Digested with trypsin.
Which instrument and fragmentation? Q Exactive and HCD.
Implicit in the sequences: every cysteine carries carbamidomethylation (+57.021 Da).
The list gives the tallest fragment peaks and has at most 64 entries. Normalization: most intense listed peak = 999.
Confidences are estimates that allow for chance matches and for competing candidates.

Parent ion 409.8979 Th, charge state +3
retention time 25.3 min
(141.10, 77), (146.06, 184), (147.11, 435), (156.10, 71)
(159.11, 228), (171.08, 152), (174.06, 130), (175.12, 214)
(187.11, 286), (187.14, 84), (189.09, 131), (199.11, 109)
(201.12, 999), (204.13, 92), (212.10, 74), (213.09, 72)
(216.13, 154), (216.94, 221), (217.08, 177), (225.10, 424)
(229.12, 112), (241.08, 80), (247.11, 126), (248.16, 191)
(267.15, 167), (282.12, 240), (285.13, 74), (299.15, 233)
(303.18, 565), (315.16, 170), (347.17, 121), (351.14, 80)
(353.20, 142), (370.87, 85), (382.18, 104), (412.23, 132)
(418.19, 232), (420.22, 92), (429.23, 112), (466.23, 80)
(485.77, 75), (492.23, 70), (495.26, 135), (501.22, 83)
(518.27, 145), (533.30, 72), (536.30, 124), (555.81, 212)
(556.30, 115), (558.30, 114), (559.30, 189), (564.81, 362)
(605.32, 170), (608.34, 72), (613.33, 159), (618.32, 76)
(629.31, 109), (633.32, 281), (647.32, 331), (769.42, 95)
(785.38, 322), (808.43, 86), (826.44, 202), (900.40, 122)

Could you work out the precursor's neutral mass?
(m/z − 1.00728) × 3 = 1226.672 Da.

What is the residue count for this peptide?
Residue count: 11.

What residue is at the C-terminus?
Arginine, written R.

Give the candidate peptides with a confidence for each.
VGTISPVRDQR
P(correct): 99%
Close rivals: n/a

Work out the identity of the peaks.
175.12: y1, 303.18: y2, 429.23: y7(2+), 485.77: y8(2+), 536.30: y9(2+), 564.81: y10(2+), 420.22: y7-H2O(2+), 555.81: y10-H2O(2+)

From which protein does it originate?
Cathepsin W (CTSW, F1MHV4), residues 136 to 146.